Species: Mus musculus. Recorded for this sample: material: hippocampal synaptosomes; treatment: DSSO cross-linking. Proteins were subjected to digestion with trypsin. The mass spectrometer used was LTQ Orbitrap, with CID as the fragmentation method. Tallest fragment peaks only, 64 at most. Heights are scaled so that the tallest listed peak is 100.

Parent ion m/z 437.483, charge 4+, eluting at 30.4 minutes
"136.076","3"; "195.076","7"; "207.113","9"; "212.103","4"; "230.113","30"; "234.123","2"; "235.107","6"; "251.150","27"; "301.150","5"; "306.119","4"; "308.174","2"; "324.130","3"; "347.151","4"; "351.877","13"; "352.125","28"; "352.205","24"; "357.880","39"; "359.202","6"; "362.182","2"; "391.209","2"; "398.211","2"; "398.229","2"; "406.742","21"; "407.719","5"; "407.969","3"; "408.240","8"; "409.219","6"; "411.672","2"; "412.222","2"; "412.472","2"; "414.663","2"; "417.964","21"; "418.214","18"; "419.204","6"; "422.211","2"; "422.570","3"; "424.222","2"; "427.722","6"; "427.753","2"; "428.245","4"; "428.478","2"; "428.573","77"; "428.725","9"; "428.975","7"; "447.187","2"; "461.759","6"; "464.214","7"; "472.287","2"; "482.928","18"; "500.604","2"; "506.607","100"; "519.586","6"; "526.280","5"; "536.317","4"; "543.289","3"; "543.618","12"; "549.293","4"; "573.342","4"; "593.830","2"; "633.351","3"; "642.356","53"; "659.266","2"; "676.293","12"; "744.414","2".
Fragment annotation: 408.240 -> y8²⁺, 472.287 -> y9²⁺ +K, 536.317 -> y10²⁺ +Q, 357.880 -> y10³⁺, 593.830 -> y11²⁺ +D, 642.356 -> y12²⁺ +P, 428.573 -> y12³⁺, 482.928 -> y13³⁺ +Y, 506.607 -> y14³⁺ +A, 549.293 -> y15³⁺ +Q, 412.222 -> y15⁴⁺, 230.113 -> b2 +TQ, 301.150 -> b3 +A, 464.214 -> b4 +Y, 676.293 -> b6 +PD, 633.351 -> y12-H2O²⁺, 212.103 -> b2-H2O, 447.187 -> b4-NH3, 659.266 -> b6-NH3, 207.113 -> internal AY-CO, 235.107 -> internal AY, 136.076 -> imm. Y, 412.472 -> y15⁴⁺ M+1
Sequences that fit:
1. TQAYPDQKPGTSGLRK - 0.99
Molecular formula: C75H123N23O25; Cleavages seen: 8 of 15; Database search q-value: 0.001; Source protein: Phosphoglucomutase-1 (Pgm1, Q9D0F9); Residues: 9-24